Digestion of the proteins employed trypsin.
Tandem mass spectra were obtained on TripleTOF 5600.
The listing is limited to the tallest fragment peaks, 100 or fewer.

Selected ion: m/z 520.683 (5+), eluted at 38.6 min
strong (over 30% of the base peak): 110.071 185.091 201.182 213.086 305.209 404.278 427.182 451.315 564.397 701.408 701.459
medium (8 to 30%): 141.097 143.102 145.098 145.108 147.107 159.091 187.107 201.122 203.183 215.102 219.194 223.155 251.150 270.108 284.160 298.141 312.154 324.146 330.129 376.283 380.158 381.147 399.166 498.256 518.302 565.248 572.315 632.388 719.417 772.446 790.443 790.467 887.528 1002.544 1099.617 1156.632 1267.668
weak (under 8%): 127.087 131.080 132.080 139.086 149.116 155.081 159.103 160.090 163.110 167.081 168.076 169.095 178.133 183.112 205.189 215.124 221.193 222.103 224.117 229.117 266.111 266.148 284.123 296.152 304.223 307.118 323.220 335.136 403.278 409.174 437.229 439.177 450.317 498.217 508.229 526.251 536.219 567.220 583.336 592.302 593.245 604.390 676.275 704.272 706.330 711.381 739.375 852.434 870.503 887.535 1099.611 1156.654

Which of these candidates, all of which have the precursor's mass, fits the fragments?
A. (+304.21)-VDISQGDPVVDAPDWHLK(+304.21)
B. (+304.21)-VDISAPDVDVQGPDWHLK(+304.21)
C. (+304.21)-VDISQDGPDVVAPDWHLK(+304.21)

Candidate B.

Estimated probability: 0.99
Fragment ions:
ion	m/z
y1+	451.315
y2+	564.397
y3+	701.459
y4+	887.535
y6+	1099.617
y7+	1156.632
b1+	404.278
b3+	632.388
b4+	719.417
b5+	790.467
b7+	1002.544
y4-NH3+	870.503
y8-NH3+	1267.668
b4-H2O+	701.408
b5-H2O+	772.446
a1+	376.283
a3+	604.390
int. GPD	270.108
int. APD	284.123
int. PDV	312.154
int. DVD	330.129
int. PDW	399.166
int. PDVD	427.182
int. WHL	437.229
int. PDVDV	526.251
int. PDWH	536.219
imm. H	110.071
imm. W	159.091
intact tag	305.209